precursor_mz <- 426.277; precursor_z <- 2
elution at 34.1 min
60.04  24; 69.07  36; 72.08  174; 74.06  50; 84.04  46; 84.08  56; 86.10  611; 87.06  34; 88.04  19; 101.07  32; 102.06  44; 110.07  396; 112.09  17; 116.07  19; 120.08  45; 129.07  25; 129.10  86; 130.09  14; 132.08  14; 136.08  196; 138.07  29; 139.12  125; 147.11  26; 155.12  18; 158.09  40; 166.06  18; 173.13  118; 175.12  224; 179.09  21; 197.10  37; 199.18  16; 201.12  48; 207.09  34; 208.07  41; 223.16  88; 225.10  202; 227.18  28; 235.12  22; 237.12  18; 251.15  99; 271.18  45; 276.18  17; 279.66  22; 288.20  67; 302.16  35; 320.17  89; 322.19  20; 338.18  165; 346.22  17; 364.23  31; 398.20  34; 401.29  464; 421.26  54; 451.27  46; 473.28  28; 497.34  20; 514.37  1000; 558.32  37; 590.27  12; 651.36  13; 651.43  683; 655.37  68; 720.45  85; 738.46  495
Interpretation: ISHLLLR (0.99)
Modifications: none; Molecular formula: C39H70N12O9; Intensity explained: 77%; Bond coverage: 6 of 6; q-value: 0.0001; Species: Schistosoma mansoni; Measured neutral mass: 850.539 Da; Residues the ladder does not order: none
Peak identities: 514.37 y4, 651.43 y5, 86.10 imm. L/I, 738.46 y6, 401.29 y3, 110.07 imm. H, 175.12 y1, 225.10 internal SH, 338.18 b3, 173.13 a2, 251.15 internal HL, 320.17 b3-H2O, 223.16 internal HL-CO, 720.45 y6-H2O, 288.20 y2, 201.12 b2, 451.27 b4, 271.18 y2-NH3, 158.09 y1-NH3, 197.10 internal SH-CO, 207.09 internal SH-H2O, 364.23 internal HLL, 227.18 internal LL, 60.04 imm. S, 497.34 y4-NH3, 112.09 imm. R-NH3, 199.18 internal LL-CO

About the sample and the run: Material from Schistosoma mansoni was analysed. Sample details: material: esophageal fragment; time: adult, 45 days after mouse infection. Proteolysis was carried out with trypsin.